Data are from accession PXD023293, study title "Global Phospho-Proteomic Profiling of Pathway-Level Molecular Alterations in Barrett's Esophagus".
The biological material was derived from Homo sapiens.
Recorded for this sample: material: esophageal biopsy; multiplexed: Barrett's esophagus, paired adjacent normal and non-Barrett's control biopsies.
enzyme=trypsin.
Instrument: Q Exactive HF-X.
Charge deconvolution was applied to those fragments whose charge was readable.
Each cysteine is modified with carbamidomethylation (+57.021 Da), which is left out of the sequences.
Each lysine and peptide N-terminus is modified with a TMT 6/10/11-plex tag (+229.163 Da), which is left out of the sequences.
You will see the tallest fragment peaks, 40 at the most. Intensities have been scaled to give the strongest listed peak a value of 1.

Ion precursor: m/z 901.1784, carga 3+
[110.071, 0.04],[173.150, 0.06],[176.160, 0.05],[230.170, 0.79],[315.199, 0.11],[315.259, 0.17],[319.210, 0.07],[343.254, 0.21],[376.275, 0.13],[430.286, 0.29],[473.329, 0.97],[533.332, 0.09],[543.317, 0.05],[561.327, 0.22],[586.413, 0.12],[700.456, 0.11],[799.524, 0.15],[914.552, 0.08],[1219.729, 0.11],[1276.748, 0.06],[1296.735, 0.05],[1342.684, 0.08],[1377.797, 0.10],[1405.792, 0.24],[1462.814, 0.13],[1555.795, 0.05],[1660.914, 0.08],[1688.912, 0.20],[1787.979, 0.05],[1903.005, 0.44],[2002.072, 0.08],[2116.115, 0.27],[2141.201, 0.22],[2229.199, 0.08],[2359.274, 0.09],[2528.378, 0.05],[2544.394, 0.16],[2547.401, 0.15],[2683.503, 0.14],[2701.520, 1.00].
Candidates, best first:
* ISMPGFKGEGPEVDVNLPK | almost certain
PTMs: only the fixed ones
Explained intensity: 87%
Bonds covered: 14 of 18
Source protein: Neuroblast differentiation-associated protein AHNAK (AHNAK, Q09666)
Organism: Homo sapiens
Neutral mass: 2700.513 Da
Order not fixed by the main ion series: P4-K7, P11-E12
Fragment matches: p = 2701.520 | y2 = 473.329 | whole tag = 230.170 | b14 = 1903.005 | b2 = 430.286 | b16 = 2116.115 | b9 = 1405.792 | b3 = 561.327 | y16 = 2141.201 | b1 = 343.254 | b12 = 1688.912 | a1 = 315.259 | y5 = 799.524 | y1 = 376.275 | b10 = 1462.814 | y3 = 586.413 | y4 = 700.456 | b7 = 1219.729 | a9 = 1377.797 | a3 = 533.332 | y18 = 2359.274 | b15 = 2002.072 | b17 = 2229.199 | y6 = 914.552 | a12 = 1660.914 | b8 = 1276.748 | y10 = 1296.735 | b13 = 1787.979 | b3-18 = 543.317